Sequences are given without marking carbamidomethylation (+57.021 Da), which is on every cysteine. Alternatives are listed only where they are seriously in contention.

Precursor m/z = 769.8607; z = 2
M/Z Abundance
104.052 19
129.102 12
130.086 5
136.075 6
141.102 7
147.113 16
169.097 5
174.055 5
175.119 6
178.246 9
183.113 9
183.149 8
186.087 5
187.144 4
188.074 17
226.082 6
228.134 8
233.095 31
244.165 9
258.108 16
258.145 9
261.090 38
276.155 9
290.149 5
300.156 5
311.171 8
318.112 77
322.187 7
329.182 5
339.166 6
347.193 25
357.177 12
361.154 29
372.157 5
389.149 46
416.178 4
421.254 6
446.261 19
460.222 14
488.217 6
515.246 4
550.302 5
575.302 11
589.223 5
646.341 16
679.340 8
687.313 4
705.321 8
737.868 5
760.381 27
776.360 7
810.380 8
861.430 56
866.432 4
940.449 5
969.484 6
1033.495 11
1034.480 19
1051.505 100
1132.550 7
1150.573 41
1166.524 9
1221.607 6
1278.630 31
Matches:
1. MEGAVW[+3.9949]TNAEVAEK | fairly high
Formula: C65H103N17O24S
Error: -0.9 ppm
Explained intensity: 78%
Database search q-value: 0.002
Observed mass: 1537.707 Da
Residues the ladder does not order: M1-E2
Labelled peaks:
1051.505 → y(9)
318.112 → b(3)
861.430 → y(8)
389.149 → b(4)
1150.573 → y(10)
261.090 → b(2)
233.095 → a(2)
1278.630 → y(12)
361.154 → a(4)
760.381 → y(7)
347.193 → y(3)
104.052 → immonium M
446.261 → y(4)
1034.480 → y(9)-NH3
147.113 → y(1)
258.108 → internal EGA
646.341 → y(6)
460.222 → a(5)
357.177 → internal EGAV
129.102 → y(1)-H2O
575.302 → y(5)
1033.495 → y(9)-H2O
276.155 → y(2)
258.145 → y(2)-H2O
228.134 → internal GAV
488.217 → b(5)
1221.607 → y(11)
130.086 → y(1)-NH3
290.149 → internal VW[+3.9949]
300.156 → internal AEV
329.182 → y(3)-H2O
186.087 → internal NA
416.178 → internal TNAE

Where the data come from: Sample species: Prevotella intermedia ATCC 25611 = DSM 20706. Protease: trypsin. The experiment used Orbitrap Fusion Lumos as its mass spectrometer.